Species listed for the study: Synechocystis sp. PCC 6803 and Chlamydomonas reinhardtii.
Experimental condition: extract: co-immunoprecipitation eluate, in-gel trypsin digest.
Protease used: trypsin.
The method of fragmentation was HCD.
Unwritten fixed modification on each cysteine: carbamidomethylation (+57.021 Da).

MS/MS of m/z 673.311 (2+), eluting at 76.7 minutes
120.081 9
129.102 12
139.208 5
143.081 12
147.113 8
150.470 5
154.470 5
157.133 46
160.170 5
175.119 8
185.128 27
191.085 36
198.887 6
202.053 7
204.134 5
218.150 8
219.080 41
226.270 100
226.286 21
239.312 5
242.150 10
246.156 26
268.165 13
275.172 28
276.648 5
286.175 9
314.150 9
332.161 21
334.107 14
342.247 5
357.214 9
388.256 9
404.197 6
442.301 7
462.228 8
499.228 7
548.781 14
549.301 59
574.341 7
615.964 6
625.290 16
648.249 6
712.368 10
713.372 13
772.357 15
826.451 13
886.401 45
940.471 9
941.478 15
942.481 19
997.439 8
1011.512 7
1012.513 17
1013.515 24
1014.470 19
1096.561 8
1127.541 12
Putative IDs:
* SMLQNFYTDAR (0.99)
Share of listed intensity explained: 30%; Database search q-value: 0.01; From protein: Uncharacterized protein (CHLRE_12g497350v5, A0A2K3D3G3); Species: Chlamydomonas reinhardtii; Precursor neutral mass: 1344.607 Da; Stretches of unproven order: S1-M2, T8-D9
Assigned peaks: y1 175.119 | y2 246.156 | y4 462.228 | y5 625.290 | y6 772.357 | y7 886.401 | y8 1014.470 | y9 1127.541 | b2 219.080 | b3 332.161 | y8-NH3 997.439 | b3-H2O 314.150 | a2 191.085 | Imm-F 120.081